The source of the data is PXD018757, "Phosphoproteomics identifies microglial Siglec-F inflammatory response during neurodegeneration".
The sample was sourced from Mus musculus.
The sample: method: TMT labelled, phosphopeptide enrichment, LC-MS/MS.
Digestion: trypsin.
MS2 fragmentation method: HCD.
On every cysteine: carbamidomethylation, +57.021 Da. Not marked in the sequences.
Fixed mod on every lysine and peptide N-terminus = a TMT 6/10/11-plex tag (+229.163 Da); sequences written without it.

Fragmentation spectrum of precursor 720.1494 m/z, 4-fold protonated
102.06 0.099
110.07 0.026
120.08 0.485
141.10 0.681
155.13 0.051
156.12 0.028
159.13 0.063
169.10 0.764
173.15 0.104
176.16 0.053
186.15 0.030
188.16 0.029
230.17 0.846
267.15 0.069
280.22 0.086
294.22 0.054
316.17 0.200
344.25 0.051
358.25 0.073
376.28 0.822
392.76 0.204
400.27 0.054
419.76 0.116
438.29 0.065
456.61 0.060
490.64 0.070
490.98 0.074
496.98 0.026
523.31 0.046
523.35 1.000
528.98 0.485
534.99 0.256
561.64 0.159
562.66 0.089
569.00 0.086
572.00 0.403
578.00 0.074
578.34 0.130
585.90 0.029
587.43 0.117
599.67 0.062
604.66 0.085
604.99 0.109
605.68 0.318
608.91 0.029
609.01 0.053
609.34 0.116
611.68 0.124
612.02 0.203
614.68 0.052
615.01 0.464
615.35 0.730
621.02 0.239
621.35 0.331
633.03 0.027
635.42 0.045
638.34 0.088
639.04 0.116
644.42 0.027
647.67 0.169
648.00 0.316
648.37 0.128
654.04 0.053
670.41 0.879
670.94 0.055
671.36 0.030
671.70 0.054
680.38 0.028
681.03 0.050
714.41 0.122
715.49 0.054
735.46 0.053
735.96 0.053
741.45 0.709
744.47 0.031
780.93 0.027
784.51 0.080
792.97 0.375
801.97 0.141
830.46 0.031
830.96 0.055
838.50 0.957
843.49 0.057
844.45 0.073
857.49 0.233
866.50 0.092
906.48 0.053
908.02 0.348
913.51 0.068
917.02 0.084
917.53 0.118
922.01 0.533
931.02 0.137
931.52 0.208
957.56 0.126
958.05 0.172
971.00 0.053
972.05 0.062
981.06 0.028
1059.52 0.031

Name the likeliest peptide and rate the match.
KQS[Phospho]GKAAEDEEVPAFFK (very high)

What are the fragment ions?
{"102.06": "imm E", "120.08": "imm F", "141.10": "internal PA-CO", "169.10": "internal PA", "230.17": "whole tag", "294.22": "b1(2+)", "316.17": "internal PAF", "358.25": "b2(2+)", "376.28": "y1", "392.76": "b3-H3PO4(2+)", "419.76": "y5(2+)", "456.61": "b6(3+)", "523.35": "y2", "561.64": "b9(3+)", "587.43": "b1", "604.66": "b10(3+)", "604.99": "b10(3+)+i", "635.42": "b6-H3PO4(2+)", "647.67": "b11(3+)", "648.00": "b11(3+)+i", "670.41": "y3", "670.94": "b7-H3PO4(2+)", "715.49": "b2", "735.46": "b8-H3PO4(2+)", "735.96": "b8-H3PO4(2+)+i", "741.45": "y4", "784.51": "b3-H3PO4", "792.97": "b9-H3PO4(2+)", "838.50": "y5", "857.49": "b10-H3PO4(2+)", "906.48": "b10(2+)", "922.01": "b11-H3PO4(2+)", "971.00": "b11(2+)"}

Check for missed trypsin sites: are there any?
The number of missed sites is 2: after K1 and K5.